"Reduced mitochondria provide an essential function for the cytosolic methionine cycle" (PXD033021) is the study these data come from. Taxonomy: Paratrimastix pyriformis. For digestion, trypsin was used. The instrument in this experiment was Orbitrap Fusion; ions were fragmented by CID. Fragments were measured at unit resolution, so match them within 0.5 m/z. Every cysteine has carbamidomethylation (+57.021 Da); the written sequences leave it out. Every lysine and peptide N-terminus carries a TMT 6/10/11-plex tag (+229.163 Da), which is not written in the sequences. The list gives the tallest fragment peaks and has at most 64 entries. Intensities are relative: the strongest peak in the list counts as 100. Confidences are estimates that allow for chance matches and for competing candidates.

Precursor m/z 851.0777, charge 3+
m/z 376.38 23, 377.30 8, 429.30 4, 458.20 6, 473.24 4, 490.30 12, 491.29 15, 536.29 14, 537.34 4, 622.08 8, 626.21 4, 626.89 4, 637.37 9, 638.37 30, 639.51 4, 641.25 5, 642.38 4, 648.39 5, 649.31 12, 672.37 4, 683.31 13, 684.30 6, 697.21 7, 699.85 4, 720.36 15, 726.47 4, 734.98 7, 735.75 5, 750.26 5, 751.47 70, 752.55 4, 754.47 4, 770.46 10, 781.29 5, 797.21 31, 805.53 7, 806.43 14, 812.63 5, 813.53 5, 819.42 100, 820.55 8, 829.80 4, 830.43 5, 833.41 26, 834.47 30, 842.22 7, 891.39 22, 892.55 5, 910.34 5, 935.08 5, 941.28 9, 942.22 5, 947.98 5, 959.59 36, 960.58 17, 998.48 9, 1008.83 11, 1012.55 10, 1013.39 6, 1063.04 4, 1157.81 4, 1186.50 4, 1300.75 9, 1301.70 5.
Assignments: 376.38 -> y1+ | 377.30 -> y1+ iso1 | 429.30 -> b3+ | 536.29 -> y2+ | 537.34 -> y2+ iso1 | 672.37 -> b5+ | 683.31 -> y3+ | 684.30 -> y3+ iso1 | 734.98 -> b13++ | 770.46 -> b14++ | 797.21 -> y12++ | 830.43 -> b7+ | 935.08 -> b17++ | 959.59 -> b8+ | 960.58 -> b8+ iso1 | 1008.83 -> b18++ | 1012.55 -> y6+ | 1013.39 -> y6+ iso1 | 1300.75 -> b11+ | 1301.70 -> b11+ iso1
Peptide call: GAAGWGTEPEDPAAAEEFCK [very high, 99%]
PTMs: only the fixed ones; Share of listed intensity explained: 31%; Backbone bonds with an ion: 10 of 19; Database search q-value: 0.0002; Taxon: Paratrimastix pyriformis; Observed mass: 2550.211 Da